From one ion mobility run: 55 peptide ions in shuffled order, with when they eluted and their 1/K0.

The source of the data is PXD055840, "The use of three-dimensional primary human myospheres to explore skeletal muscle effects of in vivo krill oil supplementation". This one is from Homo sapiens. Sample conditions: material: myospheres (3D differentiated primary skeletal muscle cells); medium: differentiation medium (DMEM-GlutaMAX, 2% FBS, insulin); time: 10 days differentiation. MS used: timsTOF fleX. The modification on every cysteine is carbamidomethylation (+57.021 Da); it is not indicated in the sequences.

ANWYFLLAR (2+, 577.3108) RT 38.0 min; 1/K0 = 0.883
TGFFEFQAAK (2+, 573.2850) RT 30.6 min; 1/K0 = 0.866
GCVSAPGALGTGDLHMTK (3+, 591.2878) RT 29.3 min; 1/K0 = 0.859
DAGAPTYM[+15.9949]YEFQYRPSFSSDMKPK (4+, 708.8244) RT 27.8 min; 1/K0 = 0.917
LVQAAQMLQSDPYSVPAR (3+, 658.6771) RT 30.0 min; 1/K0 = 0.863
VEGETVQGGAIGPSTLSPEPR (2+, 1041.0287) RT 36.9 min; 1/K0 = 1.179
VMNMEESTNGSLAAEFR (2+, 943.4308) RT 28.9 min; 1/K0 = 1.082
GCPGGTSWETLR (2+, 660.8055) RT 10.3 min; 1/K0 = 0.925
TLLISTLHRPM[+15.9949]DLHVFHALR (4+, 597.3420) RT 27.7 min; 1/K0 = 0.872
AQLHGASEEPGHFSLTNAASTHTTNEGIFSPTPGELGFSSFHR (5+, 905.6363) RT 30.7 min; 1/K0 = 1.040
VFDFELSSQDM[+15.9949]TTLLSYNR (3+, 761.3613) RT 36.8 min; 1/K0 = 0.935
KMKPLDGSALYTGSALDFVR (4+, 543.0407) RT 31.2 min; 1/K0 = 0.870
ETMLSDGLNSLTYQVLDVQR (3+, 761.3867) RT 41.0 min; 1/K0 = 0.986
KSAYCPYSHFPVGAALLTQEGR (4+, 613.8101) RT 29.2 min; 1/K0 = 0.901
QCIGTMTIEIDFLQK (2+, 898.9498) RT 38.4 min; 1/K0 = 1.104
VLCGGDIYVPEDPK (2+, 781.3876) RT 25.2 min; 1/K0 = 1.005
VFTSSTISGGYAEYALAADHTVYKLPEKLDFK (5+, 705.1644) RT 34.4 min; 1/K0 = 0.954
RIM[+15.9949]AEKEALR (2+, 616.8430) RT 25.2 min; 1/K0 = 0.950
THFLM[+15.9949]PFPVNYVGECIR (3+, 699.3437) RT 33.3 min; 1/K0 = 0.858
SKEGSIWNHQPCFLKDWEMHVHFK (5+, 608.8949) RT 30.9 min; 1/K0 = 0.861
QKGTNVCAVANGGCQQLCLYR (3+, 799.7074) RT 22.3 min; 1/K0 = 0.904
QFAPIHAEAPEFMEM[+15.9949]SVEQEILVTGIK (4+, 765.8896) RT 39.9 min; 1/K0 = 1.006
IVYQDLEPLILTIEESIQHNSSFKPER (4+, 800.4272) RT 42.0 min; 1/K0 = 0.972
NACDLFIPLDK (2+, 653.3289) RT 33.2 min; 1/K0 = 0.922
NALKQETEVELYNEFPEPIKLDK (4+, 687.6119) RT 31.9 min; 1/K0 = 0.911
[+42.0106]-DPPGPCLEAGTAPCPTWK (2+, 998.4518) RT 30.0 min; 1/K0 = 1.119
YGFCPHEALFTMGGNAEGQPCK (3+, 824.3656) RT 29.6 min; 1/K0 = 0.940
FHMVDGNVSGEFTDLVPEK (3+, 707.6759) RT 31.9 min; 1/K0 = 0.866
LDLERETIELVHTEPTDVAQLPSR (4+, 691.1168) RT 33.6 min; 1/K0 = 0.935
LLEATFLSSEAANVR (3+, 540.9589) RT 32.8 min; 1/K0 = 0.855
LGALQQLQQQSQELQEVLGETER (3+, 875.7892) RT 41.5 min; 1/K0 = 1.017
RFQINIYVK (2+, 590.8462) RT 25.8 min; 1/K0 = 0.897
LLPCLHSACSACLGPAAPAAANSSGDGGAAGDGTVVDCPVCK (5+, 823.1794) RT 28.2 min; 1/K0 = 1.056
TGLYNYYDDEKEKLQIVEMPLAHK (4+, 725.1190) RT 30.9 min; 1/K0 = 0.921
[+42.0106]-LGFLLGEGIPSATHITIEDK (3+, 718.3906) RT 36.7 min; 1/K0 = 0.956
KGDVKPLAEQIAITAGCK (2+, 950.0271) RT 23.2 min; 1/K0 = 1.124
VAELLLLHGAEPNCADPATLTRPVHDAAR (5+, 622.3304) RT 28.4 min; 1/K0 = 0.946
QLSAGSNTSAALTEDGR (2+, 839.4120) RT 23.4 min; 1/K0 = 1.015
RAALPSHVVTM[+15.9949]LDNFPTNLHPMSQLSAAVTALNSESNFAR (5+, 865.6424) RT 37.7 min; 1/K0 = 1.074
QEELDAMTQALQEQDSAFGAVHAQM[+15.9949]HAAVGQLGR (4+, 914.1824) RT 32.8 min; 1/K0 = 1.077
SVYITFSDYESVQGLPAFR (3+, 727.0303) RT 38.7 min; 1/K0 = 0.953
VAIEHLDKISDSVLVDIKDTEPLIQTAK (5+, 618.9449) RT 36.1 min; 1/K0 = 0.866
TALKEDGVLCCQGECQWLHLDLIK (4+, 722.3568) RT 34.1 min; 1/K0 = 0.929
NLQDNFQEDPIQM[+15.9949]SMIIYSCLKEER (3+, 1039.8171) RT 40.9 min; 1/K0 = 1.011
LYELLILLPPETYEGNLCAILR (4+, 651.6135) RT 33.7 min; 1/K0 = 0.879
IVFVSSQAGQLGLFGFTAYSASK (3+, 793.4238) RT 41.5 min; 1/K0 = 1.040
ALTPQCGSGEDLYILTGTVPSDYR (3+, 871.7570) RT 35.6 min; 1/K0 = 1.048
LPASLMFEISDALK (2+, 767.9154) RT 41.7 min; 1/K0 = 1.037
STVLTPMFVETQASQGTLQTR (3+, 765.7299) RT 33.5 min; 1/K0 = 0.970
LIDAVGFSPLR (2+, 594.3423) RT 34.7 min; 1/K0 = 0.892
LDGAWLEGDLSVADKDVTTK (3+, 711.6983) RT 33.0 min; 1/K0 = 0.941
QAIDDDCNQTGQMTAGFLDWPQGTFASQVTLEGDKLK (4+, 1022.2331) RT 39.3 min; 1/K0 = 1.173
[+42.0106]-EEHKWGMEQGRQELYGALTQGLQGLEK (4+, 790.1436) RT 29.1 min; 1/K0 = 0.985
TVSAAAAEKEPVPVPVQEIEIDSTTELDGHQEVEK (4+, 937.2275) RT 32.1 min; 1/K0 = 1.095
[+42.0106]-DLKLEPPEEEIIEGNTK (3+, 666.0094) RT 33.1 min; 1/K0 = 0.914